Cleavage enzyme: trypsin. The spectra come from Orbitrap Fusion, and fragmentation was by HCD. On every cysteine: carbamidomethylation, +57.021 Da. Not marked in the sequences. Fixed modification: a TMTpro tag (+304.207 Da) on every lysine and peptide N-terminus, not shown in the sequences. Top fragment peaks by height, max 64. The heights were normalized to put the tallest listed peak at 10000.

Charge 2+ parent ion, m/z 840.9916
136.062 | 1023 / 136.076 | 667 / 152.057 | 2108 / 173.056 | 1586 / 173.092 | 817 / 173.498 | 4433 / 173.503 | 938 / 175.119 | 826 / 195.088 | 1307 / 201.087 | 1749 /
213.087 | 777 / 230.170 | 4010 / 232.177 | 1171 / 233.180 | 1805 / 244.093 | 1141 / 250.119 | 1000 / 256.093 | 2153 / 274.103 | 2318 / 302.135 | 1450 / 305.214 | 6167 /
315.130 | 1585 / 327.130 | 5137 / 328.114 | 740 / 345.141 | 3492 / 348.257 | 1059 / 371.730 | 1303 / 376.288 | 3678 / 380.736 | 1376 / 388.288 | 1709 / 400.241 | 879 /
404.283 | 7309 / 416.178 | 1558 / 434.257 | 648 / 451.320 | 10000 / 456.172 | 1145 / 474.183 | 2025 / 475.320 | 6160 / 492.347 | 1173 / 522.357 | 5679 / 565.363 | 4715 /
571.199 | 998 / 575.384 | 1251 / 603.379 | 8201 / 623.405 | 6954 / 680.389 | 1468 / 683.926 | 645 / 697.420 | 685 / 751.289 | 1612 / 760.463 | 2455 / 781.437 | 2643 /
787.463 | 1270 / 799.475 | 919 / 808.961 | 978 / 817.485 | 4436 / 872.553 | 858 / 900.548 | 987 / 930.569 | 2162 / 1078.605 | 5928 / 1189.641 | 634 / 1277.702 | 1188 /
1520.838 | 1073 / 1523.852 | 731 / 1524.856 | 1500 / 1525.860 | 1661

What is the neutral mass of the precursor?
1679.969 Da, obtained as 2 × (m/z − 1.00728).

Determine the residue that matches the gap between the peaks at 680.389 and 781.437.
The distance between the peaks is 101.048, which fits the residue mass of threonine (T), 101.048.

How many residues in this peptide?
Number of residues: 10.

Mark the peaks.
{"intact tag": 305.21, "a1+": 376.29, "b1+": 404.28, "y1+": 451.32, "b2+": 475.32, "y2+": 565.36, "a3+": 575.38, "b3+": 603.38, "y3+": 680.39, "y4+": 781.44, "b5+": 787.46, "a6+": 872.55, "b6+": 900.55, "y7+": 1078.61, "y8-NH3+": 1189.64, "y9+": 1277.70}

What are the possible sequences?
VAQPSITDNK (secure, 99%)

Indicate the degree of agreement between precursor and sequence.
The error is -1.0 ppm relative to the theoretical m/z of 840.9924.

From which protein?
Filamin A (Flna, A0A8I5ZV49), residues 1815 to 1824.

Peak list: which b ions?
b1, b2, b3, b5 and b6.